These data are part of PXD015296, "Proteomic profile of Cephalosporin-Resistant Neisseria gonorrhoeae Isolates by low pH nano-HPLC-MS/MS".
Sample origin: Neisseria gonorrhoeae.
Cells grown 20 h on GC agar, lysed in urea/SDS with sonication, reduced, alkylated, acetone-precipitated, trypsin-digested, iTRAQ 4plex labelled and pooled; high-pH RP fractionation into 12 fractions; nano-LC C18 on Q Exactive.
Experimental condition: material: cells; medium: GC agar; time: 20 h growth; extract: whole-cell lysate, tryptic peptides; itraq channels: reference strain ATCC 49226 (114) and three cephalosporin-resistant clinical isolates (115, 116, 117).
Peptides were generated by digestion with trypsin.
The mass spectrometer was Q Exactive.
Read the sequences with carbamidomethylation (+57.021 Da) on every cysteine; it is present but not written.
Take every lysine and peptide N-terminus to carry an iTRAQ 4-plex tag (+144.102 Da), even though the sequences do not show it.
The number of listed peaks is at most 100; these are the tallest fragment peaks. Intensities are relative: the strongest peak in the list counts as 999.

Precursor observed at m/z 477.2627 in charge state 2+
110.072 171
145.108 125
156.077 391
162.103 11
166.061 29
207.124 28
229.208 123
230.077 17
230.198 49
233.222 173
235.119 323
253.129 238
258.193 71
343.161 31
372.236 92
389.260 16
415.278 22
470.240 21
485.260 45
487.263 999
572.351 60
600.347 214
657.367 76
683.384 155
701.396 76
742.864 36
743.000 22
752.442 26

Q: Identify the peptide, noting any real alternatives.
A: INDLTPH (0.99)

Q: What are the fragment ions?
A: 487.263 -> b3, 156.077 -> y1, 235.119 -> y2-18, 253.129 -> y2, 600.347 -> b4, 110.072 -> immonium H, 683.384 -> b5-18, 145.108 -> whole tag, 372.236 -> b2, 701.396 -> b5, 258.193 -> b1, 572.351 -> a4, 230.198 -> a1, 343.161 -> int NDL, 470.240 -> b3-17, 230.077 -> int ND

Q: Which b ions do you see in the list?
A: b1, b2, b3, b4 and b5.

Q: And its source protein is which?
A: Small ribosomal subunit protein uS15 (rpsO, Q5FA41), residues 36 to 42.